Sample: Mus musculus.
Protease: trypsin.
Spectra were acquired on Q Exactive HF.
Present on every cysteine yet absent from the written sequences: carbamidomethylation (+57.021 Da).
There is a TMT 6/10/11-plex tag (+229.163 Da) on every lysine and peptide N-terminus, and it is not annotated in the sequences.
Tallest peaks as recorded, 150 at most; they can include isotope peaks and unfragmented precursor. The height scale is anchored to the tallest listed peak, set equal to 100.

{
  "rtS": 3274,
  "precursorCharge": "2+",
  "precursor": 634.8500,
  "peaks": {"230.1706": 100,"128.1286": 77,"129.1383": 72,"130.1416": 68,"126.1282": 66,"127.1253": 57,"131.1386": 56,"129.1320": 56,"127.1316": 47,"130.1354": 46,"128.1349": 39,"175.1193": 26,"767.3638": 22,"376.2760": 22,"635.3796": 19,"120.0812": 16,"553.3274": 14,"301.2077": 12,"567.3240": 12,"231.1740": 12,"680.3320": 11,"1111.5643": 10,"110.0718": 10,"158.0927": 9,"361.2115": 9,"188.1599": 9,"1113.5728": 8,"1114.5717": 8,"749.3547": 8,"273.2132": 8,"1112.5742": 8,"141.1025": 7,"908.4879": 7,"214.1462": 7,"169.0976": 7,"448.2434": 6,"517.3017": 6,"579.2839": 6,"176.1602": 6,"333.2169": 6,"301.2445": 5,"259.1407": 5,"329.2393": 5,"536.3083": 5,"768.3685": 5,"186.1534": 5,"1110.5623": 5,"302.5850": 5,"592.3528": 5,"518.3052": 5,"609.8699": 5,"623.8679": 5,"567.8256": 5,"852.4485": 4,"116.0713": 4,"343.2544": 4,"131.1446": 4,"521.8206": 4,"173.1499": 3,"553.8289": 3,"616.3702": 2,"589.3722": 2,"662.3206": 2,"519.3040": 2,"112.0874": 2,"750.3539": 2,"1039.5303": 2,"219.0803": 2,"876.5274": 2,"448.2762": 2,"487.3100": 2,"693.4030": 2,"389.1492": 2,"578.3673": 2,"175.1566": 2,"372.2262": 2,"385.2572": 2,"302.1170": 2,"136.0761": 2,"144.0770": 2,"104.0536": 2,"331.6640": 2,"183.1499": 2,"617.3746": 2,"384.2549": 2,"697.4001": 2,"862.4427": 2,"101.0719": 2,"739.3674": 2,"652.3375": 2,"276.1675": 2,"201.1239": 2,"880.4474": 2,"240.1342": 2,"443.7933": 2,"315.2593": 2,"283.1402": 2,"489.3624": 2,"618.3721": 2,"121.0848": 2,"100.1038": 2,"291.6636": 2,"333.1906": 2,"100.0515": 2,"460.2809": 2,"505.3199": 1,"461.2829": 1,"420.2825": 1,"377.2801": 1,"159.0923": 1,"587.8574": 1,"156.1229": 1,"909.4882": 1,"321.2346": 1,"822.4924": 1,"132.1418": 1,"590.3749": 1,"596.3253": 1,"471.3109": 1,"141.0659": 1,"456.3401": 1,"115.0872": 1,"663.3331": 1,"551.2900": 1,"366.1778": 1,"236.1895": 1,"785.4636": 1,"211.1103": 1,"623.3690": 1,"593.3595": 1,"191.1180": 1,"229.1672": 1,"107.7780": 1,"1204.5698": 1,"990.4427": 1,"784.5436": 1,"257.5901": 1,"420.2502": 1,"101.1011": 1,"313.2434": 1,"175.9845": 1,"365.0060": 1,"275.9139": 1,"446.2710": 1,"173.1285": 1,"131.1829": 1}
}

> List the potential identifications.
MSMTSILTR
Estimated confidence: confident, 99%

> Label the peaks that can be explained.
104.05 [imm(M)]; 112.09 [imm(R-NH3)]; 126.13 [tag reporter]; 127.13 [tag reporter]; 127.13 [tag reporter]; 128.13 [tag reporter]; 128.13 [tag reporter]; 129.13 [tag reporter]; 129.14 [tag reporter]; 130.14 [tag reporter]; 130.14 [tag reporter]; 131.14 [tag reporter]; 131.14 [tag reporter]; 132.14 [tag reporter 13C]; 158.09 [y1-NH3]; 175.12 [y1]; 230.17 [tag ion]; 231.17 [tag ion 13C]; 259.14 [y2-NH3]; 276.17 [y2]; 333.22 [a1]; 361.21 [b1]; 372.23 [y3-NH3]; 420.25 [a2]; 448.24 [b2]; 551.29 [a3]; 579.28 [b3]; 589.37 [y5]; 590.37 [y5 13C]; 652.34 [a4]; 662.32 [b4-H2O]; 680.33 [b4]; 739.37 [a5]; 749.35 [b5-H2O]; 750.35 [b5-H2O 13C]; 767.36 [b5]; 768.37 [b5 13C]; 852.45 [a6]; 862.44 [b6-H2O]; 880.45 [b6]; 908.49 [y8]; 909.49 [y8 13C]

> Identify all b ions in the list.
b1, b2, b3, b4, b5 and b6.

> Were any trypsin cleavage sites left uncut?
Zero missed sites.

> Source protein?
Leiomodin-2 (Lmod2, Q3UHZ5), residues 349 to 357.

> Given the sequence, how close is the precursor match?
Error in ppm: +1.8 (calculated m/z 634.8488).